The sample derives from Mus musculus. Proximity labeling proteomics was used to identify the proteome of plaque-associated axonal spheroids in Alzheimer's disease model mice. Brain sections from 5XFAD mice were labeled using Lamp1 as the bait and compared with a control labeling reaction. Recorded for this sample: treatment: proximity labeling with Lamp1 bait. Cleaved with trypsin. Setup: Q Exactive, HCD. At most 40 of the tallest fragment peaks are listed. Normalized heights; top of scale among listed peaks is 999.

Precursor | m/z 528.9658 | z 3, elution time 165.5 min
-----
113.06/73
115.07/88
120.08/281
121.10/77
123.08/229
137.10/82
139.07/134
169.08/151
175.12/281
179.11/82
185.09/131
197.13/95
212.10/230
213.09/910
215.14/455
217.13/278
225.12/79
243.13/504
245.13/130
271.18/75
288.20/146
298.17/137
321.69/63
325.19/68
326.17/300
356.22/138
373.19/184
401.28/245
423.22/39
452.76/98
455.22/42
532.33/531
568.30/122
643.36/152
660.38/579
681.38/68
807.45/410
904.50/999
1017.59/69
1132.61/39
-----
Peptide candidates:
- ELIPN(+0.98)IPFQMLLR [0.98]
Modifications: deamidation on N5
Calculated mass: 1583.8745 Da
Error: +0.7 ppm
Matched intensity: 82%
Backbone bonds with an ion: 11 of 12
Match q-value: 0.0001
Measured neutral mass: 1583.876 Da
Order taken from the database: E1-L2
Matched peaks: 120.08 Imm-F | 175.12 y1 | 185.09 internal-PN(+0.98)-CO | 213.09 internal-PN(+0.98) | 215.14 a2 | 217.13 internal-PF-CO | 225.12 b2-H2O | 243.13 b2 | 245.13 internal-PF | 271.18 y2-NH3 | 288.20 y2 | 326.17 internal-IPN(+0.98) | 356.22 b3 | 373.19 internal-PFQ | 401.28 y3 | 423.22 internal-PN(+0.98)IP | 452.76 y7²⁺ | 532.33 y4 | 568.30 b5 | 643.36 y5-NH3 | 660.38 y5 | 681.38 b6 | 807.45 y6 | 904.50 y7 | 1017.59 y8 | 1132.61 y9